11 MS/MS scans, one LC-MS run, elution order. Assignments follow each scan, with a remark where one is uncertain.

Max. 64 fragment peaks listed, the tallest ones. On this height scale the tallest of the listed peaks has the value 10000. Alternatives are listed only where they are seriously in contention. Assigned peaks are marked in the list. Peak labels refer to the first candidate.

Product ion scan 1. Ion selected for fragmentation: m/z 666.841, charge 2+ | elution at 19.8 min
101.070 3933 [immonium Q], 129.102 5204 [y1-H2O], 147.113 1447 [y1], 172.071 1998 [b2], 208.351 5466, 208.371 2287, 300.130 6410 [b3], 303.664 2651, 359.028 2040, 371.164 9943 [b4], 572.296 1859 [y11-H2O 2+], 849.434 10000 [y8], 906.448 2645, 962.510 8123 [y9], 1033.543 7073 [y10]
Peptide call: [Carbamidomethyl]-GGQAISDTAEKAK
Assignment confidence: 40%
Close rivals: none of these (60%)
Observed mass: 1331.667 Da

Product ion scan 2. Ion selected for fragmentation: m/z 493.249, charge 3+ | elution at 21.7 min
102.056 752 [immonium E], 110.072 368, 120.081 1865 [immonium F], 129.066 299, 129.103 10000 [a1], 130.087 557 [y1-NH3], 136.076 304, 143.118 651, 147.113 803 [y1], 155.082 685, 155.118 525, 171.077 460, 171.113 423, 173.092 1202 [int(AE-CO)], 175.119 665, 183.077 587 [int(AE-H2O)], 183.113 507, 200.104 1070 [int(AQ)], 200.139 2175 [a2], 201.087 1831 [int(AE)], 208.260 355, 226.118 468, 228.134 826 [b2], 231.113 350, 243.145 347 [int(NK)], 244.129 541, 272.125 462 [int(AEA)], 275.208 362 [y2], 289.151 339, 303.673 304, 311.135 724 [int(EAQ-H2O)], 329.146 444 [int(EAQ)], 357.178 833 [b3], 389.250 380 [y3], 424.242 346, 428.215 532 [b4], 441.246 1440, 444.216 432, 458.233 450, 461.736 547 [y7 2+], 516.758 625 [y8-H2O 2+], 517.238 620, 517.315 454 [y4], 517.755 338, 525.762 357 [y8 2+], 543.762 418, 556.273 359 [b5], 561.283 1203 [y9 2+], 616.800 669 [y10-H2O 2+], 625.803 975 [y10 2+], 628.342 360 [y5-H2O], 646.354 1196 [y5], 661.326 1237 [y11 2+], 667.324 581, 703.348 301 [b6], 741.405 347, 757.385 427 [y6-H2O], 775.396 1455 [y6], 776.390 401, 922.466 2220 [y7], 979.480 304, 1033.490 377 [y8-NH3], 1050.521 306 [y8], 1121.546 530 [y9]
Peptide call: [Carbamidomethyl]-VAEAQFEEQNKK
Assignment confidence: 90%
Mods: carbamidomethylation on the N-terminus | Formula: C63H100N18O23 | Cleavages seen: 11 of 11 | Observed mass: 1476.725 Da

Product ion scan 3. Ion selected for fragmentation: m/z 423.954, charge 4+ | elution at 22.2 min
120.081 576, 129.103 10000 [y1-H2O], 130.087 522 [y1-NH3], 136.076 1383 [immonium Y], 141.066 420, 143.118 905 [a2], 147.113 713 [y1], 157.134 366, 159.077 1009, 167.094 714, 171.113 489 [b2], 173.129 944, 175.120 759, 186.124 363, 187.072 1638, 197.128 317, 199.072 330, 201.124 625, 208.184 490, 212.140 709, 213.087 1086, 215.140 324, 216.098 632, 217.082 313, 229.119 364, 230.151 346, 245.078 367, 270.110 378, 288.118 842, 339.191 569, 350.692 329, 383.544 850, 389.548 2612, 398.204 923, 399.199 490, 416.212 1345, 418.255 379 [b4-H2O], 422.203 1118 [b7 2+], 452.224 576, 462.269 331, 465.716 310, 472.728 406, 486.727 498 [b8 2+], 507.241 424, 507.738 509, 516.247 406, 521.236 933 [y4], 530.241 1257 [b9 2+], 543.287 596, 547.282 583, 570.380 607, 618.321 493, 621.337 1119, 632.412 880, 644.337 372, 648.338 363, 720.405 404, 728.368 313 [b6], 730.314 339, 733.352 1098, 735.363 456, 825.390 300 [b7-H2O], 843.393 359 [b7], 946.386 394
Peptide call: LGKHEYDESIGE[Carbamidomethyl]MK
Assignment confidence: 50%
Close rivals: LGKHEYDESIGEM[Carbamidomethyl]K (20%); none of these (30%)
The site of the modification is ambiguous.
Observed mass: 1691.787 Da

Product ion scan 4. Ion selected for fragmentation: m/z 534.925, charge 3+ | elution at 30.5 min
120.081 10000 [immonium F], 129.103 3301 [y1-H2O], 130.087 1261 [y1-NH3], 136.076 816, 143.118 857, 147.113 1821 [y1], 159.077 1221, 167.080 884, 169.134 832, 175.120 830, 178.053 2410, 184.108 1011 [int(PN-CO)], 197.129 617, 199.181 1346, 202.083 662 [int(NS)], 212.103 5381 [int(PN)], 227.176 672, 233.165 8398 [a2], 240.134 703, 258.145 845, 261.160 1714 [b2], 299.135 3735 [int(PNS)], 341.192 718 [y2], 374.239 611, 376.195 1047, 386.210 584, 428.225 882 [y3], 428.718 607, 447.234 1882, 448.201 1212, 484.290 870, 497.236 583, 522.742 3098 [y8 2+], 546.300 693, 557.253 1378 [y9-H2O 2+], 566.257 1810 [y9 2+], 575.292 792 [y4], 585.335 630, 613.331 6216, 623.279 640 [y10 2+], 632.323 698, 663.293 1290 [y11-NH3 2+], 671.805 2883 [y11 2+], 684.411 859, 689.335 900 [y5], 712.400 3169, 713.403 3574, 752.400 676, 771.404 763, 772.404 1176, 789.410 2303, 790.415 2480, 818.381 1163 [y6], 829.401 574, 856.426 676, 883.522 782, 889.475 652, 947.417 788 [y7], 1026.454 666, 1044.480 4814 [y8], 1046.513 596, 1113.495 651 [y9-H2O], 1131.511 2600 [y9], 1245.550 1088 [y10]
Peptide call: IFPNSPEENFSH[Carbamidomethyl]K
Assignment confidence: 75%
Close rivals: none of these (25%)
Observed mass: 1601.753 Da

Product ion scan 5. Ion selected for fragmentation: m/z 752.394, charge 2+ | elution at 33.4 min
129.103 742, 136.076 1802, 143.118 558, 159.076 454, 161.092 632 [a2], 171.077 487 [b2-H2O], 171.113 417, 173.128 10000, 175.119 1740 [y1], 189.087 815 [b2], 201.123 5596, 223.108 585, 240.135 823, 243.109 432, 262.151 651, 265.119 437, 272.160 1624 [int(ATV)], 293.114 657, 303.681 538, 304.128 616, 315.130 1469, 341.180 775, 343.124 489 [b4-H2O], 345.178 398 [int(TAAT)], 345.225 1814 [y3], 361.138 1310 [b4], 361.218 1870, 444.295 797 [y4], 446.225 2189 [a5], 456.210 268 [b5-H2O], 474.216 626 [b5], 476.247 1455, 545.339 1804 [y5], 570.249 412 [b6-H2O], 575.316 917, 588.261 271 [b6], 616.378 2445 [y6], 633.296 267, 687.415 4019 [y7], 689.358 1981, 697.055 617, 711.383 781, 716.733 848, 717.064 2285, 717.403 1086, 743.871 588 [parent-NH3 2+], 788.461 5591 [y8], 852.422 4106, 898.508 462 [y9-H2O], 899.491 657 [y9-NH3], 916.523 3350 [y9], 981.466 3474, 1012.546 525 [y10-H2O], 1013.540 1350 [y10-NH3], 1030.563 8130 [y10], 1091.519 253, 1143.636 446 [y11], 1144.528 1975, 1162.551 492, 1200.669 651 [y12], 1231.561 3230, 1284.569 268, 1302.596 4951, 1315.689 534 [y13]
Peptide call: TSS[Formyl]GINQTAATVGLR
Assignment confidence: 90%
Mods: formylation on S3 | Formula: C61H106N20O24 | Cleavages seen: 12 of 14 | Observed mass: 1502.773 Da

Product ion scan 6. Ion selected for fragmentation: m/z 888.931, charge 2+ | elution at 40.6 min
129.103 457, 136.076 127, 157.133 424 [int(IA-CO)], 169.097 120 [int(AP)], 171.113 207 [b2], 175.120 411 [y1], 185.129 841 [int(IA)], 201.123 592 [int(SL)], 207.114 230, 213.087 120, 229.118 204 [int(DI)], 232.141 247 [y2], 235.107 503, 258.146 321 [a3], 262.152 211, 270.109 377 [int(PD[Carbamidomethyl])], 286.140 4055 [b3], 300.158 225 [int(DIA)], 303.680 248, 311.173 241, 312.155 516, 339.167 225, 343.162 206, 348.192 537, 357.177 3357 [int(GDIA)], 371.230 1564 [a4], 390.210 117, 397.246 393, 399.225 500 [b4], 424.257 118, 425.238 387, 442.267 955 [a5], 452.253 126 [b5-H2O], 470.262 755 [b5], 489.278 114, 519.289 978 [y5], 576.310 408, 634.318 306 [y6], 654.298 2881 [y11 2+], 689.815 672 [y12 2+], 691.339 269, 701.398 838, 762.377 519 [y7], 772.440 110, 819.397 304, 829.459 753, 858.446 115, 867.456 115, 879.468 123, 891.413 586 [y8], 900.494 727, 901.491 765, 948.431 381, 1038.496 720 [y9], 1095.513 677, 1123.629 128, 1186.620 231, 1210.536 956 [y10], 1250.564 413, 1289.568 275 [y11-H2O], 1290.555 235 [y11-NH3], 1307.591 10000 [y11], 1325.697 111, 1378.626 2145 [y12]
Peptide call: LGDIAPD[Carbamidomethyl]FEQDSSLGR
Assignment confidence: 40%
Close rivals: LGDIAPDFE[Carbamidomethyl]QDSSLGR (20%); LGDIAPDFEQD[Carbamidomethyl]SSLGR (10%); none of these (30%)
The site of the modification is ambiguous.
Observed mass: 1775.847 Da

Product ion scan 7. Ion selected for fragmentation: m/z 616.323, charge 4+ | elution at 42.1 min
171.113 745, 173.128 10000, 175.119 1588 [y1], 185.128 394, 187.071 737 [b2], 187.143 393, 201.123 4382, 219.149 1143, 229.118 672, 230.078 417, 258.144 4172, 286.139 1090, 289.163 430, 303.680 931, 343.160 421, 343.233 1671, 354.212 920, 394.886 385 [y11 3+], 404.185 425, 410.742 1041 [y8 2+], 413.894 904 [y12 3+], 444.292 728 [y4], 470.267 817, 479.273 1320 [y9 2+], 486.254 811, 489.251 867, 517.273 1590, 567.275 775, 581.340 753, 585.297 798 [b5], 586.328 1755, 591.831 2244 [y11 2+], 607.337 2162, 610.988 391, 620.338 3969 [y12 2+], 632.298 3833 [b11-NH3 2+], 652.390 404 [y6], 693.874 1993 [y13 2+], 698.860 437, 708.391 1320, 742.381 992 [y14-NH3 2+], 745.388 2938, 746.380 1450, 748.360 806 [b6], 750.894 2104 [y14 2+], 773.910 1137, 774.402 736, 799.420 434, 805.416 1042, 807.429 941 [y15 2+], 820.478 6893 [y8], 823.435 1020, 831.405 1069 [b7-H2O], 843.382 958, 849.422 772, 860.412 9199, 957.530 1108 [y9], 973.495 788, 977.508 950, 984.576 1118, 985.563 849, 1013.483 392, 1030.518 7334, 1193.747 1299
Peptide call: ADIK[Carbamyl]NYTLNFGPQHPAAHGVLR
Assignment confidence: 45%
Close rivals: [Carbamyl]-ADIKNYTLNFGPQHPAAHGVLR (40%); none of these (15%)
The site of the modification is ambiguous.
Observed mass: 2461.263 Da

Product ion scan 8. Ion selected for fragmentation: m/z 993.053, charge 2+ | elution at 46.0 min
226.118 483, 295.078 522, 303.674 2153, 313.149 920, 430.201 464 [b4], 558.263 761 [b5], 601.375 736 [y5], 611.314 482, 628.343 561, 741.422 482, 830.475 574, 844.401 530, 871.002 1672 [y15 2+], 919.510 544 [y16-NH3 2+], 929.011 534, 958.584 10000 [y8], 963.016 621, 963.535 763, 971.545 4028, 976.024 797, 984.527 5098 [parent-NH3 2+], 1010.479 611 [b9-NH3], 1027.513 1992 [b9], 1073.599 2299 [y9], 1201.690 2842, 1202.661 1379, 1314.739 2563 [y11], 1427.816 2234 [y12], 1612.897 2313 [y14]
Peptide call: [Carbamyl]-SNKGQLLQDPFLNALRK
Assignment confidence: 80%
Close rivals: none of these (20%)
Observed mass: 1984.091 Da

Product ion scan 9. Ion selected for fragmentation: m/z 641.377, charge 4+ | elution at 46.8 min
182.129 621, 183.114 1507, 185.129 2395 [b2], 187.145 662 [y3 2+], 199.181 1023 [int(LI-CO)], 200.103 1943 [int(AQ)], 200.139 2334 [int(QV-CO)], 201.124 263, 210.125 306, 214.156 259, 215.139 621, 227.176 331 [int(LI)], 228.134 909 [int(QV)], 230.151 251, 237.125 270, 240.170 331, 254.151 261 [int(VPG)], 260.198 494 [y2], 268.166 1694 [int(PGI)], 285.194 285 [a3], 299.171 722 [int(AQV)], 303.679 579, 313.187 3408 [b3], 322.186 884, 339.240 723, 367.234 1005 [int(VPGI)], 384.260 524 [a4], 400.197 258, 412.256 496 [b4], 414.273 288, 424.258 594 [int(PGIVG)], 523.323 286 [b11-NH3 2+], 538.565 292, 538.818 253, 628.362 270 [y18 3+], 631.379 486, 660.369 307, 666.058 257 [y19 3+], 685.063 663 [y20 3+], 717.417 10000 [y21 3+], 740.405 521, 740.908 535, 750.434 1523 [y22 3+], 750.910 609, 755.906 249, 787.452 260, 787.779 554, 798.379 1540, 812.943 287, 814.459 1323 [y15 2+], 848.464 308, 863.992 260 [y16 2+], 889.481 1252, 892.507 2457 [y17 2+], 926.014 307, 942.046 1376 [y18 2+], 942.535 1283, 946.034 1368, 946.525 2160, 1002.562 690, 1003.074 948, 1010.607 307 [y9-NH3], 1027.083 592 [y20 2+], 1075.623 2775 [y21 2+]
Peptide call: LAQVPGIVGVKEATGNIDRAAQLIK via the M+1 peak
Assignment confidence: 90%
Mods: none | Formula: C113H197N33O34 | Cleavages seen: 11 of 24 | Observed mass: 2561.479 Da (M+1 peak)

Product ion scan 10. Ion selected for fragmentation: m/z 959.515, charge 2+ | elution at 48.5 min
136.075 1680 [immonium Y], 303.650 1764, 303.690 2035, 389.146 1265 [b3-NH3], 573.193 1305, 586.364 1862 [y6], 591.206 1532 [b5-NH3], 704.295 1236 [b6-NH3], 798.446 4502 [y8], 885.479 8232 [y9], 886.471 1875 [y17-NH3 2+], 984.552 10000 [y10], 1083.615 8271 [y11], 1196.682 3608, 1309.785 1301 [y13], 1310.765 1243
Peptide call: QNYSDLLVVSPDVGGVVR via the M+1 peak
Assignment confidence: 85%
Close rivals: none of these (15%)
Mods: none | Formula: C84H137N23O28 | Cleavages seen: 6 of 17 | Observed mass: 1917.015 Da (M+1 peak)

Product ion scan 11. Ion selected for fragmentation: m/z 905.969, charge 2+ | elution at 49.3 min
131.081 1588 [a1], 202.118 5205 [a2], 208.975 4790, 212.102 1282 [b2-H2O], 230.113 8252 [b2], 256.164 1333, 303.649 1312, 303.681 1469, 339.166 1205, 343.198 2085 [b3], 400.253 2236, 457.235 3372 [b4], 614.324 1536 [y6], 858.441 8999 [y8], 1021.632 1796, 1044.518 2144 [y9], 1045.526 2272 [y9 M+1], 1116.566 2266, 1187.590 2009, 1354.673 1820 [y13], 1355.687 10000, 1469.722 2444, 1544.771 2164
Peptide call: [Carbamidomethyl]-TALNPAAAWPFPTGSRP
Assignment confidence: 40%
Close rivals: none of these (60%)
Observed mass: 1809.923 Da

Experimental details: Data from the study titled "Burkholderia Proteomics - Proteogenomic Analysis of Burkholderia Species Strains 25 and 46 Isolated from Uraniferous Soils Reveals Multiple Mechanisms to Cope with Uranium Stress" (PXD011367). The specimen is from Burkholderia sp. H5.7(2011). The sample: strain: SRS-46; genome: SAMN08567954; material: cells; treatment: uranyl nitrate; dose: 1000 µM uranium; time: 1 day; medium: 4 M medium with 0.04% yeast extract. The protease used was trypsin. Tandem mass spectra were obtained on Q Exactive.